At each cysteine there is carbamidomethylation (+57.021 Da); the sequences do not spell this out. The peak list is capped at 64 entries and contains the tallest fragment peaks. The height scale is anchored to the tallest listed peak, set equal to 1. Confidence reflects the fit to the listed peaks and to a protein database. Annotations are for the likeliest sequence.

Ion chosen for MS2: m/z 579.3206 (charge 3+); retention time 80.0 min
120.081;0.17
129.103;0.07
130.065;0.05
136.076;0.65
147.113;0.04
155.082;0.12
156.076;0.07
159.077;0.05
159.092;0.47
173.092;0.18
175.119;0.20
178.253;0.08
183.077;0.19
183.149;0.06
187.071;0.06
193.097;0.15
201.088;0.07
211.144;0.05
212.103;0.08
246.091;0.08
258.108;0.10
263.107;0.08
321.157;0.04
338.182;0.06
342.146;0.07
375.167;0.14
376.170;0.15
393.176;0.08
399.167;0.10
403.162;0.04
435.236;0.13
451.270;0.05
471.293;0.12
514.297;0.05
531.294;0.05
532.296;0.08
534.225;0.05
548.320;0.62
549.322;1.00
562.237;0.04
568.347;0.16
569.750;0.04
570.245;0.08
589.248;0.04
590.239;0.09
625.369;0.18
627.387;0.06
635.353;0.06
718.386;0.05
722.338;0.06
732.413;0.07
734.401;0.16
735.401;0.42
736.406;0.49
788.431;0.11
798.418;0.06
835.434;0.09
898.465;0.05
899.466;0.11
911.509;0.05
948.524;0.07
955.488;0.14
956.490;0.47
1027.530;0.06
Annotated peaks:
* 147.113 = y1
* 471.293 = y5
* 568.347 = y6
* 625.369 = y7
* 788.431 = y8
* 187.071 = b2
* 258.108 = b3
* 722.338 = b7
* 835.434 = b8
* 948.524 = b9
* 129.103 = y1-H2O
* 159.077 = a2
* 136.076 = imm(Y)
Matches: {"GEALDHVLLYGPPGLGK": "99%"}
Chemical formula: C80H126N20O23 | Calculated mass: 1734.9305 Da | Cleavages seen: 9 of 16 | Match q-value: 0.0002 | Precursor neutral mass: 1734.940 Da

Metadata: The biological source of the sample is Moorella thermoacetica ATCC 39073. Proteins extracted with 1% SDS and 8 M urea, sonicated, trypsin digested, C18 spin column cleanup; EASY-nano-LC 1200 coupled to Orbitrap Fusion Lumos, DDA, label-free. The sample: strain: ATCC 39073. The proteins were cleaved with trypsin. The spectra come from Orbitrap Fusion Lumos, and fragmentation was by HCD.